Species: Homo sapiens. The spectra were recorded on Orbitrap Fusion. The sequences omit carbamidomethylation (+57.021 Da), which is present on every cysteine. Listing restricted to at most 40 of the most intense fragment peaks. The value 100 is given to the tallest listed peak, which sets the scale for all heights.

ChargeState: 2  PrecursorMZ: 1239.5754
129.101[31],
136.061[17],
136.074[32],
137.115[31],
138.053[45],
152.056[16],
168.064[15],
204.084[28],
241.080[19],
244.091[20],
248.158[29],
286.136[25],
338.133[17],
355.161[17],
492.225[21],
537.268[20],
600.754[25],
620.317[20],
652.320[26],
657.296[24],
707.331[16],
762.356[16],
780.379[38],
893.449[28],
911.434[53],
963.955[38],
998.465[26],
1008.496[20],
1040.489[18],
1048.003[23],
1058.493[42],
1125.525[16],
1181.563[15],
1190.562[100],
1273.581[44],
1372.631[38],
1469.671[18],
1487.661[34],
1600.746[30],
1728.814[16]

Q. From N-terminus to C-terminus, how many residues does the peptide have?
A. Its length is 22 residues.

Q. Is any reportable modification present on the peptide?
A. Yes. To report: phosphorylation on S5.

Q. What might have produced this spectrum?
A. LGDVS(ph)PTQIDVSQFGSFKEDTK
Conf.: 0.98

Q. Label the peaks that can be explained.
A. 248.158: y(2)+, 492.225: y(4)+, 620.317: y(5)+, 911.434: y(8)+, 1058.493: y(9)+, 1273.581: y(11)+, 1372.631: y(12)+, 1487.661: y(13)+, 1600.746: y(14)+, 1728.814: y(15)+, 963.955: y(17)++, 286.136: b(3)+, 129.101: y(1)-H2O+, 1040.489: y(9)-H2O+, 998.465: y(18)-H3PO4++, 1048.003: y(19)-H3PO4++, 652.320: b(7)-H3PO4+, 780.379: b(8)-H3PO4+, 893.449: b(9)-H3PO4+, 1008.496: b(10)-H3PO4+, 1469.671: b(14)-H3PO4+, 1190.562: precursor-H3PO4++

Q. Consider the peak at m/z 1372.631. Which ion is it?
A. You are looking at y(12)+ at m/z 1372.631, which corresponds to the last 12 residues (VSQFGSFKEDTK), charge 1+.

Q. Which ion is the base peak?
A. mz=1190.562; ion=precursor-H3PO4++; description=the whole peptide after loss of phosphoric acid

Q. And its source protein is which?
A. Microtubule-associated protein 1B (MAP1B, P46821), residues 1497 to 1518.

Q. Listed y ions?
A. y2, y4, y5, y8, y9, y11, y12, y13, y14, y15 and y17.